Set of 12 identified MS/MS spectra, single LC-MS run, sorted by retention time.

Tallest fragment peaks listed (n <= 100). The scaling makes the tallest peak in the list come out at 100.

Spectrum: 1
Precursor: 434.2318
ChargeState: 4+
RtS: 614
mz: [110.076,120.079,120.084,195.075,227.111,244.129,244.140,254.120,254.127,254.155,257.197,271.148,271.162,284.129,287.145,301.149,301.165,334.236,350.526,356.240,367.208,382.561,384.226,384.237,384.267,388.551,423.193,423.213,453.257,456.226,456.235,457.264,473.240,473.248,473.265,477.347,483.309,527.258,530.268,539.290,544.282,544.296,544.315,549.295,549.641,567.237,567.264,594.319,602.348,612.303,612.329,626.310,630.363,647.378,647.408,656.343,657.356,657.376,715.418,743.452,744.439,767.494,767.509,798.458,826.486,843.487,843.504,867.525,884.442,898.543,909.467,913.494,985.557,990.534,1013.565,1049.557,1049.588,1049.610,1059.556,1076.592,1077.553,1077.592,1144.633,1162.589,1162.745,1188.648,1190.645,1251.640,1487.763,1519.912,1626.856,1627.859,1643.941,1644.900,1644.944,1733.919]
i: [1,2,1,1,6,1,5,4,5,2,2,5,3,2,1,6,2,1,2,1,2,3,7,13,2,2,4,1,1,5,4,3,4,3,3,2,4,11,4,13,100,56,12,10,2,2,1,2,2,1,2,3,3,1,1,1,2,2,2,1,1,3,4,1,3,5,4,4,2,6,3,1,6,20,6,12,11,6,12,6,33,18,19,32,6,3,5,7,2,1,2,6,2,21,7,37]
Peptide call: NRLVFRGM[+15.9949]SISRPNA
How sure: almost certain
Formula: C73H124N26O21S | Source protein: Beta-1,4-galactosyltransferase 1 (B4GALT1, P15291) | Protein's organism: Homo sapiens | Observed mass: 1732.898 Da
Fragment matches: imm F at 120.08, internal SR at 244.14, b2-NH3 at 254.13, b2 at 271.15, y3-NH3 at 284.13, y3 at 301.15, a3 at 356.24, b3-NH3 at 367.21, b3 at 384.24, b4 at 483.31, y5-NH3 at 527.26, b9 2+ at 539.29, y5 at 544.28, y11-CH4SO 2+ at 594.32, y11 2+ at 626.31, b5 at 630.36, y6 at 657.38, b7 at 843.49, b8 at 990.53, b9-CH4SO at 1013.57, b9-H2O at 1059.56, b9 at 1077.55, b10 at 1190.65, y11 at 1251.64, b14-H2O at 1626.86, b14-NH3 at 1627.86, b14 at 1644.90, p at 1733.92

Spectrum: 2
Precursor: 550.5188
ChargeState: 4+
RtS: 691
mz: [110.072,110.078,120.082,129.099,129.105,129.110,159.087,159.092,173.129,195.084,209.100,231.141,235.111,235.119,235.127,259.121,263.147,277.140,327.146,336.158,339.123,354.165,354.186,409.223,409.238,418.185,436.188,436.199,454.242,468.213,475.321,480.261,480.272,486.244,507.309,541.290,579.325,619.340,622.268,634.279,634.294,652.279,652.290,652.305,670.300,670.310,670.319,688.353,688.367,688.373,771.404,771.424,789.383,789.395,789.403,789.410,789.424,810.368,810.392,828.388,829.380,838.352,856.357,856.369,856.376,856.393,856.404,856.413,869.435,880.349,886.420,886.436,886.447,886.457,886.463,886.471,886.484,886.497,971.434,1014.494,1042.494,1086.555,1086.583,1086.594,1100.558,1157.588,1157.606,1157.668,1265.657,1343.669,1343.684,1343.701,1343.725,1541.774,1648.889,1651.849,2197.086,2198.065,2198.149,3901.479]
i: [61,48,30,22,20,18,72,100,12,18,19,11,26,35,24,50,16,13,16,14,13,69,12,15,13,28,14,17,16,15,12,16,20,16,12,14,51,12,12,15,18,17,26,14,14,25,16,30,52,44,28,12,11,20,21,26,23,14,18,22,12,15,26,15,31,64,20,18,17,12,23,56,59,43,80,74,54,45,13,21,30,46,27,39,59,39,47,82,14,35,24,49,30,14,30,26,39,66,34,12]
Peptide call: HPHGGPSWWASLPTHAAHRP
How sure: almost certain
Formula: C101H139N33O24 | Source protein: Transmembrane protein PVRIG (PVRIG, Q6DKI7) | Protein's organism: Homo sapiens | Observed mass: 2198.046 Da
Fragment matches: imm H at 110.07, imm W at 159.09, b2 at 235.12, b3-H2O at 354.17, y3 at 409.24, b5-H2O at 468.21, y4 at 480.27, b7-H2O at 652.29, b7 at 670.31, y6 at 688.37, y7-H2O at 771.40, y7 at 789.41, a8 at 828.39, b8 at 856.39, y8-NH3 at 869.44, y8 at 886.46, b19 2+ at 1042.49, y10 at 1086.58, y11 at 1157.61, y12 at 1343.70

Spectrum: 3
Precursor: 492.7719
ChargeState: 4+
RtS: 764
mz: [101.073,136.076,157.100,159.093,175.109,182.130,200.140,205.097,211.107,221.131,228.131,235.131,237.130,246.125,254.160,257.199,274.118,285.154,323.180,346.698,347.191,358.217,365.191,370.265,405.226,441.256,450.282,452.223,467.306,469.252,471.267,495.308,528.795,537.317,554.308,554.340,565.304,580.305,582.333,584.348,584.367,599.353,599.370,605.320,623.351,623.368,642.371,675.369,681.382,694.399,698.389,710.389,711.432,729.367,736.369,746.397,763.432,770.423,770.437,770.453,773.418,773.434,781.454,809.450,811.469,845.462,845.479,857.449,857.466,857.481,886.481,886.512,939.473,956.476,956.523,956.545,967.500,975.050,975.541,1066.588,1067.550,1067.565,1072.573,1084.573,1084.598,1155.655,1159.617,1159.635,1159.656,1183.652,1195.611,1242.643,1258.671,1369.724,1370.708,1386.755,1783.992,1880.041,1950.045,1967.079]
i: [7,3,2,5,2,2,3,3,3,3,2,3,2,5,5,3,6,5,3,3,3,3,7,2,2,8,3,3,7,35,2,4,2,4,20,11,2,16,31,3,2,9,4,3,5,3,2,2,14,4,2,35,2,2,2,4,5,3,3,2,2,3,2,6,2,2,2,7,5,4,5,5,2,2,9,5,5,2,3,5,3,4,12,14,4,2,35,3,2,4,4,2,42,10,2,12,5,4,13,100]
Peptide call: SPRQIQVSWLREGKQVG
How sure: almost certain
Formula: C86H142N28O25 | Source protein: Immunoglobulin heavy constant mu (IGHM, P01871) | Protein's organism: Homo sapiens | Observed mass: 1967.058 Da
Fragment matches: a2 at 157.10, imm W at 159.09, y2 at 175.11, b4 2+ at 235.13, y3-H2O at 285.15, b3-H2O at 323.18, b6-H2O 2+ at 346.70, b6-NH3 2+ at 347.19, a4 at 441.26, b4-NH3 at 452.22, b4 at 469.25, internal REGK at 471.27, a5 at 554.34, b5-NH3 at 565.30, y10 2+ at 580.31, b5 at 582.33, b6 at 710.39, y7 at 773.43, b7 at 809.45, y8 at 886.51, y9 at 1072.57, y10 at 1159.62, y11 at 1258.67, y12-NH3 at 1369.72, y12 at 1386.76, y15 at 1783.99

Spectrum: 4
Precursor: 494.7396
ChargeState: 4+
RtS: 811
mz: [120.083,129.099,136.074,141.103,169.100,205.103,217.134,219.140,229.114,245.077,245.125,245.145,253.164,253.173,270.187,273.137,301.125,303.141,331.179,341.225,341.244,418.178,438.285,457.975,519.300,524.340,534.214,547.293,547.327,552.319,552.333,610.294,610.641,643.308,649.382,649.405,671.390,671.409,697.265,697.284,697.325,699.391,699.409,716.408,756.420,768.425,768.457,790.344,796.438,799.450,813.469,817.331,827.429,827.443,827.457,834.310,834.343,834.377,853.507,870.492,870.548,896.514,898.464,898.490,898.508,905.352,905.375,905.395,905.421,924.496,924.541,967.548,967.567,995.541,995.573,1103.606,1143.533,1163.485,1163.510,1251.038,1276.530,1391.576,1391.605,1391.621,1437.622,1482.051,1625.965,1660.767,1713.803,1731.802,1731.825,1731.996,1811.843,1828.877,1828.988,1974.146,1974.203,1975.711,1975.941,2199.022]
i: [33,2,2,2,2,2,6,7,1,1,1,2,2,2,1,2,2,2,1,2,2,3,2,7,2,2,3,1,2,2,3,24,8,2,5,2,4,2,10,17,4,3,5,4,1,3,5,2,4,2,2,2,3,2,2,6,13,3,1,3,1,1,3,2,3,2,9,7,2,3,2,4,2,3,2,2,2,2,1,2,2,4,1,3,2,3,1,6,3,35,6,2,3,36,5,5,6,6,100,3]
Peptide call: FPALRPGGFQAHYRDED
How sure: almost certain
Formula: C89H126N26O26 | Source protein: Sequestosome-1 (SQSTM1, Q13501) | Protein's organism: Homo sapiens | Observed mass: 1974.929 Da
Fragment matches: imm F at 120.08, imm Y at 136.07, a2 at 217.13, y2-H2O at 245.08, b2 at 245.13, internal PALR at 438.29, y16 4+ at 457.98, y4 at 534.21, y16 3+ at 610.29, y5 at 697.28, a8 at 768.46, b8 at 796.44, y6 at 834.34, y7 at 905.38, y9-NH3 at 1163.49, y11-H2O at 1276.53, y12 at 1391.61, y14 at 1660.77, y15-H2O at 1713.80, y15 at 1731.83, y16-NH3 at 1811.84, y16 at 1828.88, p at 1975.94

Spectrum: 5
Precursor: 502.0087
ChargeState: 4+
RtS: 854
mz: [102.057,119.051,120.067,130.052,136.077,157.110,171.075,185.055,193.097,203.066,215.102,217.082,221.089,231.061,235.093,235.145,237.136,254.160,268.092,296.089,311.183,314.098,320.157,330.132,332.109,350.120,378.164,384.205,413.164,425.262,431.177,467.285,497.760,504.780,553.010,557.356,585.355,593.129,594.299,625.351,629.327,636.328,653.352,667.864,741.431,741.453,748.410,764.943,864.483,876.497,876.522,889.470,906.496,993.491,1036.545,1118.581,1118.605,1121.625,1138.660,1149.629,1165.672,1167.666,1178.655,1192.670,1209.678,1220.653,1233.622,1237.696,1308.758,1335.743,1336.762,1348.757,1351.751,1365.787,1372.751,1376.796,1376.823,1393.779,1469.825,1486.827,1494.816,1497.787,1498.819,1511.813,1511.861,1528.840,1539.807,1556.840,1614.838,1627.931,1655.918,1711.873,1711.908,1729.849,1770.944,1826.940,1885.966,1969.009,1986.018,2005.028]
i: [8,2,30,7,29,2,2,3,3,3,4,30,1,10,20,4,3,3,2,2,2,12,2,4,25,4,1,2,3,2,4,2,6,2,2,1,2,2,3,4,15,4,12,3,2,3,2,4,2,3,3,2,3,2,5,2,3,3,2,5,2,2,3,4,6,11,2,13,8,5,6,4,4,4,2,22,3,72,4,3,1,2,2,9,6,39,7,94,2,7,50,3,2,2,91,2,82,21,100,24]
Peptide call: RPGRGEPRFIAVGYVDDT
How sure: almost certain
Formula: C88H137N27O27 | Source protein: HLA class I histocompatibility antigen, A alpha chain (HLA-A, P04439) | Protein's organism: Homo sapiens | Observed mass: 2004.006 Da
Fragment matches: y1 at 120.07, imm Y at 136.08, internal DD-CO at 203.07, internal VD at 215.10, y2-H2O at 217.08, internal DD at 231.06, y2 at 235.09, b2-NH3 at 237.14, b2 at 254.16, b3 at 311.18, internal VDD at 330.13, y3-H2O at 332.11, y3 at 350.12, internal YVD at 378.16, y4-H2O at 431.18, b4 at 467.29, p-NH3 4+ at 497.76, internal PRFIA at 585.36, internal PGRGEP at 594.30, a6 at 625.35, b17 3+ at 629.33, b6-NH3 at 636.33, b6 at 653.35, b8-NH3 at 889.47, b8 at 906.50, b9-NH3 at 1036.55, b10-NH3 at 1149.63, b11-NH3 at 1220.65, b11 at 1237.70, b12 at 1336.76, a13 at 1365.79, b13 at 1393.78, b14-NH3 at 1539.81, b14 at 1556.84, a15 at 1627.93, b15 at 1655.92, b16 at 1770.94, b17 at 1885.97, p at 2005.03

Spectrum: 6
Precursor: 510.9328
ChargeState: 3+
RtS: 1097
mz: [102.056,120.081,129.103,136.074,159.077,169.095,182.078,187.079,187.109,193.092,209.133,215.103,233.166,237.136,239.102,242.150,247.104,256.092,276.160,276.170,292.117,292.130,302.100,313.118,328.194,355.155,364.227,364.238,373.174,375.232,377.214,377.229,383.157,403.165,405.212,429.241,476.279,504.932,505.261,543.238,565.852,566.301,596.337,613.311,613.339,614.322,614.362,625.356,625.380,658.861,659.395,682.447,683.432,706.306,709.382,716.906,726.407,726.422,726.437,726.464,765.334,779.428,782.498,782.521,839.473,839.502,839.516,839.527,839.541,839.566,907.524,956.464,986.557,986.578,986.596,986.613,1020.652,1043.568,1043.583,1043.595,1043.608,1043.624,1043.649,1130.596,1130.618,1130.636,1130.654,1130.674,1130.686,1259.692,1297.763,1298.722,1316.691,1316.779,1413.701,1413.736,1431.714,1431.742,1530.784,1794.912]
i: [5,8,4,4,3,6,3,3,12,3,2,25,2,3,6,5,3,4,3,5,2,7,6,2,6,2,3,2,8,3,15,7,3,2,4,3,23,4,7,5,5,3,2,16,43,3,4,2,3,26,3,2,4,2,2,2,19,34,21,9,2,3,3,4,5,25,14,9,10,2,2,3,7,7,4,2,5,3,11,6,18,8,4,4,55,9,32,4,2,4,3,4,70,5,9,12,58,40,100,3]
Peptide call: VDGESGFLLHVTRT
How sure: almost certain
Formula: C67H107N19O22 | Source protein: Protein FAM234A (FAM234A, Q9H0X4) | Protein's organism: Homo sapiens | Observed mass: 1529.777 Da
Fragment matches: y1-H2O at 102.06, imm F at 120.08, a2 at 187.11, b2 at 215.10, y2 at 276.17, internal SGF at 292.13, internal DGE at 302.10, y3 at 377.21, b4-H2O at 383.16, internal SGFL at 405.21, y4 at 476.28, p-H2O 3+ at 504.93, p-NH3 3+ at 505.26, y5 at 613.34, y12 2+ at 658.86, y6 at 726.42, y7 at 839.52, y8 at 986.58, y9 at 1043.60, y10 at 1130.64, y11 at 1259.69, y12 at 1316.69, y13-H2O at 1413.70, y13 at 1431.71, p at 1530.78

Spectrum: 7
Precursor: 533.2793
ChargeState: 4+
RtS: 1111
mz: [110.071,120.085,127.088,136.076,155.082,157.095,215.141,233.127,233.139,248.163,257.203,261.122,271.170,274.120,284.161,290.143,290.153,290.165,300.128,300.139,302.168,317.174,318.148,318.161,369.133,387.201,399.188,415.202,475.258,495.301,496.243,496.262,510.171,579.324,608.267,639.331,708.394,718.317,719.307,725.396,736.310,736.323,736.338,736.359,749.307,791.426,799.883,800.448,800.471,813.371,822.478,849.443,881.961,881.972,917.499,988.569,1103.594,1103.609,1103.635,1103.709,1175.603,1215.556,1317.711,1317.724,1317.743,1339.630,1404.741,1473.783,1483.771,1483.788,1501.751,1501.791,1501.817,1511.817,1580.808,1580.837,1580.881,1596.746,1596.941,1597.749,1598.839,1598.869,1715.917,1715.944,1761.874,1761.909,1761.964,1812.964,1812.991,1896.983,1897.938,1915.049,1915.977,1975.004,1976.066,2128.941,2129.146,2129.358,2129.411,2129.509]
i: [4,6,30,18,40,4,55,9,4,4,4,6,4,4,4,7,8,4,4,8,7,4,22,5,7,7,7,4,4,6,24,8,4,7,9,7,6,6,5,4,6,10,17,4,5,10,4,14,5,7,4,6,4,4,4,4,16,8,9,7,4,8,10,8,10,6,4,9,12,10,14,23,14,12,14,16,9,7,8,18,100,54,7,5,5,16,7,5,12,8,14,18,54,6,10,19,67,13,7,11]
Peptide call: GPYPPSVDWRKKGNFVSPV
How sure: highly likely
Formula: C100H148N26O26 | Source protein: Pro-cathepsin H (CTSH, P09668) | Protein's organism: Homo sapiens | Observed mass: 2129.088 Da
Fragment matches: a2 at 127.09, imm Y at 136.08, b2 at 155.08, y2 at 215.14, y3-H2O at 284.16, a3 at 290.15, b3-H2O at 300.14, y3 at 302.17, b3 at 318.15, a4 at 387.20, internal PSVD at 399.19, b4 at 415.20, internal PPSVD at 496.24, b17 3+ at 639.33, b8 at 813.37, y15-H2O 2+ at 849.44, y11 at 1317.74, y15 at 1715.92, y16 at 1812.96, b17-H2O at 1897.94, b17 at 1915.98, y17 at 1976.07

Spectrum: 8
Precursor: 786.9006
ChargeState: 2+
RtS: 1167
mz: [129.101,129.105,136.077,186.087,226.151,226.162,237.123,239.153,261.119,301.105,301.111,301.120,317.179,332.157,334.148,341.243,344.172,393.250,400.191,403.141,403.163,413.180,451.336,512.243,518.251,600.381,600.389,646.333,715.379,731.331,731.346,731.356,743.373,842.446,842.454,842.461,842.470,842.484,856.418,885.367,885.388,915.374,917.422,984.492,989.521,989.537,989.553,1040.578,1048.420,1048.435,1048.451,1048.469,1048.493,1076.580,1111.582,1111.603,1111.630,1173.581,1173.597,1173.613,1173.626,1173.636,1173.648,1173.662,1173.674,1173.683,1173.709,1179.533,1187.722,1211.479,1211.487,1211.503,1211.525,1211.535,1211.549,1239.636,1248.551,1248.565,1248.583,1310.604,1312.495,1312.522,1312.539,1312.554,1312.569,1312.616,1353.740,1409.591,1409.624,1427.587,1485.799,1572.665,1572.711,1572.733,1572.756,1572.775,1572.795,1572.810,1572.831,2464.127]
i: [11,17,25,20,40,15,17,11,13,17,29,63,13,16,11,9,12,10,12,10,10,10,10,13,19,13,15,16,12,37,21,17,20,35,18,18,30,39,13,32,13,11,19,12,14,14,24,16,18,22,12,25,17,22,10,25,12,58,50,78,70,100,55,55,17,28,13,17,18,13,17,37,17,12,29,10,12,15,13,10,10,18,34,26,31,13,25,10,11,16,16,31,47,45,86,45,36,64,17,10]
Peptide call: VPKPSFWPTAQNSGG
How sure: highly likely
Formula: C72H105N19O21 | Source protein: Interleukin-21 receptor (IL21R, Q9HBE5) | Protein's organism: Homo sapiens | Observed mass: 1571.787 Da
Fragment matches: y8 at 731.33, b7 at 842.45, y9 at 917.42, b10 at 1111.60, b11 at 1239.64, y12 at 1248.57, p at 1572.78

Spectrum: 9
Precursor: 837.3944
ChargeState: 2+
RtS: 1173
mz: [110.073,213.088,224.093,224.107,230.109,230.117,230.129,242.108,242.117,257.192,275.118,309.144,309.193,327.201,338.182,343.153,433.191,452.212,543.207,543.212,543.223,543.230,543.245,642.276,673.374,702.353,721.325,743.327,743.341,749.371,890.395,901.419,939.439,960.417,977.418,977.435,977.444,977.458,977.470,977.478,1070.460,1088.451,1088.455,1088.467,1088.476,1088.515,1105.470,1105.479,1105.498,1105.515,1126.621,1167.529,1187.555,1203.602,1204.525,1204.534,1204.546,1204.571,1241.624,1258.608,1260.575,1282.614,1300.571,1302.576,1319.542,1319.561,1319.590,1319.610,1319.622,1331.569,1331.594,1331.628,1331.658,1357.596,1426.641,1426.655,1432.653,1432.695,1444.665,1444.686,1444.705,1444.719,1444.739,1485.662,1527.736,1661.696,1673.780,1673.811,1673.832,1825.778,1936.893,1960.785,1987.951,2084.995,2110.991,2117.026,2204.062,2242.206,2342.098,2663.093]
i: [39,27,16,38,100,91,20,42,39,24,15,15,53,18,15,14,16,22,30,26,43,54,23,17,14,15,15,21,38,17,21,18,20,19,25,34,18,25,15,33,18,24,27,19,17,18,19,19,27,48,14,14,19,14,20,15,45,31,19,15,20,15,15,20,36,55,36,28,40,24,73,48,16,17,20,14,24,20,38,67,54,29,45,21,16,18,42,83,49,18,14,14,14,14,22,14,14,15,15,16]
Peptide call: GPSIDVQSFTVHGDSQ
How sure: almost certain
Formula: C71H108N20O27 | Source protein: Dermatan-sulfate epimerase (DSE, Q9UL01) | Protein's organism: Homo sapiens | Observed mass: 1672.774 Da
Fragment matches: imm H at 110.07, b3-H2O at 224.11, b3 at 242.12, b5-H2O at 452.21, y5 at 543.21, y6 at 642.28, y7 at 743.33, y8 at 890.40, y9-NH3 at 960.42, y9 at 977.44, y10-NH3 at 1088.47, y10 at 1105.50, y11-NH3 at 1187.56, y11 at 1204.57, y12-NH3 at 1302.58, y12 at 1319.59, y13 at 1432.65, b15 at 1527.74, p at 1673.78

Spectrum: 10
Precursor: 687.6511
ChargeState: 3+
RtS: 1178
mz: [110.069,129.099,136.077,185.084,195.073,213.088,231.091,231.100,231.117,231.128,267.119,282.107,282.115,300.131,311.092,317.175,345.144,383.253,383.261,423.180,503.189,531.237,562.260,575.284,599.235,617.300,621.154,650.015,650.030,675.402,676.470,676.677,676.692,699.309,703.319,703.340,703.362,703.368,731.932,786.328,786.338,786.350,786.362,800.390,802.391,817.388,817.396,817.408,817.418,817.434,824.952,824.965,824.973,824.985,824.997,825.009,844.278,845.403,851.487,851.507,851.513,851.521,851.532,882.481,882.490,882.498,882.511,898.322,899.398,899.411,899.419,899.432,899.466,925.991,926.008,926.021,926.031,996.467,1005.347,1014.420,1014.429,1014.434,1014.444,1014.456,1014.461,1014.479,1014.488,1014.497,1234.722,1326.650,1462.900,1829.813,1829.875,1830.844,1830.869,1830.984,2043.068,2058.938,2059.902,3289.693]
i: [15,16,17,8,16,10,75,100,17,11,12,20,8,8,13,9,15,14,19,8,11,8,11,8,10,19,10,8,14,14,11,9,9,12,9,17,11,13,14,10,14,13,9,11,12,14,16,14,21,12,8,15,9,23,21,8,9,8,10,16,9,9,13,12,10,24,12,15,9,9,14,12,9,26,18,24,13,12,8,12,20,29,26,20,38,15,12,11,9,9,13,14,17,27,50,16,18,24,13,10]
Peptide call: DPSVYHSDIPKWYQNPD
How sure: highly likely
Formula: C94H129N23O30 | Source protein: Beta-galactoside alpha-2,6-sialyltransferase 1 (ST6GAL1, P15907) | Protein's organism: Homo sapiens | Observed mass: 2059.931 Da
Fragment matches: imm H at 110.07, imm Y at 136.08, b2-H2O at 195.07, b2 at 213.09, y2 at 231.10, b3-H2O at 282.11, y3 at 345.14, b5 at 562.26, b6 at 699.31, b7 at 786.34, b13-NH3 2+ at 786.36, b9 at 1014.46, b15 at 1830.84

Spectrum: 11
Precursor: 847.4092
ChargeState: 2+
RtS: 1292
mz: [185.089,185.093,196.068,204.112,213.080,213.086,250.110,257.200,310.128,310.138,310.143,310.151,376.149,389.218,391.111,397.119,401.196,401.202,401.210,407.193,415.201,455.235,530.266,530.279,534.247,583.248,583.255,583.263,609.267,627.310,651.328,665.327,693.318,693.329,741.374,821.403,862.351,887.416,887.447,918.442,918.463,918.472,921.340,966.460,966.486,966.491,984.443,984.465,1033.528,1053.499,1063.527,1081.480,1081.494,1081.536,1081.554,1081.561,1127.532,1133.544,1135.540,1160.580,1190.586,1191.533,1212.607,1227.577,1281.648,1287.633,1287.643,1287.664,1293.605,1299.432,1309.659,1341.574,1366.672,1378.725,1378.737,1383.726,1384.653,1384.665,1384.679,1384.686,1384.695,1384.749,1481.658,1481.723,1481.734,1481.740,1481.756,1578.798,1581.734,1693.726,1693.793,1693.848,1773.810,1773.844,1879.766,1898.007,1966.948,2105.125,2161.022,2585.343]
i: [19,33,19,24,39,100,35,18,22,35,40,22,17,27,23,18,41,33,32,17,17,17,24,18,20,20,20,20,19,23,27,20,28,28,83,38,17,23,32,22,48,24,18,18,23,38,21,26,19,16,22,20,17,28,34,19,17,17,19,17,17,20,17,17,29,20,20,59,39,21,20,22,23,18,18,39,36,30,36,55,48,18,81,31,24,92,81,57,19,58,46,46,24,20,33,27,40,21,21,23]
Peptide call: DPPPPYTAYKYPDIG
How sure: highly likely
Formula: C81H112N16O24 | Source protein: Integral membrane protein DGCR2/IDD (DGCR2, P98153) | Protein's organism: Homo sapiens | Observed mass: 1692.804 Da
Fragment matches: a2 at 185.09, b2 at 213.09, b3 at 310.14, y4 at 401.20, b4 at 407.19, y13 2+ at 741.37, b9-H2O at 984.44, y10 at 1190.59, y11 at 1287.63, b11 at 1293.61, y12-H2O at 1366.67, y12 at 1384.68, y13 at 1481.73, y14 at 1578.80

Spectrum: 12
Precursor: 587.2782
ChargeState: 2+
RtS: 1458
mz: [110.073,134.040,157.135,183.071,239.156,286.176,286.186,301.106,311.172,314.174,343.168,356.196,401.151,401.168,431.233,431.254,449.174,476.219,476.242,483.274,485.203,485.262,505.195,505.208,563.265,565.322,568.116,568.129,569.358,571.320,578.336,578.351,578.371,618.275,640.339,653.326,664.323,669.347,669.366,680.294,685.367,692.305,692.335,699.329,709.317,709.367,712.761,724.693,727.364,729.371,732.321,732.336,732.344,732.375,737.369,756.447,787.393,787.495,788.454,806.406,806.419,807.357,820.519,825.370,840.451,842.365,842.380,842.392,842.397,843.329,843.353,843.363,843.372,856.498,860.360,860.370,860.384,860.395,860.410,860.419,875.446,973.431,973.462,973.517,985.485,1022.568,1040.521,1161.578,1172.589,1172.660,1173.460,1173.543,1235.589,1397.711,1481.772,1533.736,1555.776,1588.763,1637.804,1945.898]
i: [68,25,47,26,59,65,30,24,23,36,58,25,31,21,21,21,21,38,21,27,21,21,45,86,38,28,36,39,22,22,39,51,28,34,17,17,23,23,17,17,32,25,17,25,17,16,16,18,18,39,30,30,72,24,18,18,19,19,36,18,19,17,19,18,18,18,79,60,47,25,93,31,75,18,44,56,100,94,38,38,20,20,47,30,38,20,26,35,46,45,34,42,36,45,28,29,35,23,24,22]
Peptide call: [+42.0106]-SAIQNLHSFD
How sure: almost certain
Formula: C51H76N14O18 | Source protein: Eukaryotic translation initiation factor 1 (EIF1, P41567) | Protein's organism: Homo sapiens | Observed mass: 1172.542 Da
Fragment matches: imm H at 110.07, a3 at 286.18, b3 at 314.17, y4 at 505.21, b6 at 669.37, y6 at 732.34, b7 at 806.42, y7-H2O at 842.38, y7-NH3 at 843.36, y7 at 860.40, b8-H2O at 875.45, b9 at 1040.52

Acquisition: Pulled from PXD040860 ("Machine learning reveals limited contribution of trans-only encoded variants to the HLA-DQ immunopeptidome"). Source organism: Homo sapiens. Sample details: run type: fraction series; strain: IHW09072; material: HLA-homozygous B lymphoblastoid cells; medium: RPMI with 15% fetal bovine serum and sodium pyruvate; extract: HLA-DQ-bound peptides (SPVL3 antibody affinity eluate); fraction: RP-HPLC fraction 21. Enzyme: none (no digestion step). Instrument used: TripleTOF 5600.